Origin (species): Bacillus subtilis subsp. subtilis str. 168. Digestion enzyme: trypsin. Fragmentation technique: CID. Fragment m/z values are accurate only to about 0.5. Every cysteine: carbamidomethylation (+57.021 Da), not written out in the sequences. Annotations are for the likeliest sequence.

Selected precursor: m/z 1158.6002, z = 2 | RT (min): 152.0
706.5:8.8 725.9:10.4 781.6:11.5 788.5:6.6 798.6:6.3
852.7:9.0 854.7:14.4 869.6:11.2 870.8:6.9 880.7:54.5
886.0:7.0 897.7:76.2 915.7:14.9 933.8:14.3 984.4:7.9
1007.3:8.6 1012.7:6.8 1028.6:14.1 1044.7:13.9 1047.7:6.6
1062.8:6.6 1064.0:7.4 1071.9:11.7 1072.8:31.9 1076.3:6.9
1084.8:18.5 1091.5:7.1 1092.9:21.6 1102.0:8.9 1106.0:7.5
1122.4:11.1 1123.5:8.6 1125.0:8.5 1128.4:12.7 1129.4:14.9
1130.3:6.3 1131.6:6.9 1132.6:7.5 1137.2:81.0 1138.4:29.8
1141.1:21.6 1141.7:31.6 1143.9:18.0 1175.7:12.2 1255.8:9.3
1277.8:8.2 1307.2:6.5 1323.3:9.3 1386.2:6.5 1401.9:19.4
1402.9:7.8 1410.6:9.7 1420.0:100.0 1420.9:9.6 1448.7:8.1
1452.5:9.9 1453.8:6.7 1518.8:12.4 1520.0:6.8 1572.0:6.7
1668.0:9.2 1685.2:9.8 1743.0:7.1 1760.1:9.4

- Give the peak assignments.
  915.7 y8
1044.7 y9 +E
1175.7 y10 +M
1420.0 y12 +PF
1518.8 y13 +V
1760.1 y15 +QL
880.7 y15^2+
1072.8 y18^2+ +LRD
798.6 b6
897.7 b7 +V
1141.7 b9 +PF
1572.0 b13
1028.6 b17^2+
1743.0 y15-NH3
1007.3 y17-H2O^2+
781.6 b6-NH3
1255.8 b10-NH3
1668.0 b14-NH3
869.6 a7
1420.9 y12 M+1
1520.0 y13 M+1

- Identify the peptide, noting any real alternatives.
  [+43.0058]-ELRDQLVPFMEGLLNKEEI
Estimated confidence: 0.85
Competing matches: none in contention

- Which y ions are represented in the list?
  y8, y9, y10, y12, y13, y15 and y18.

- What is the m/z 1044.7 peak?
  For m/z 1044.7, the assignment is y9: the last 9 residues (EGLLNKEEI), charge 1+.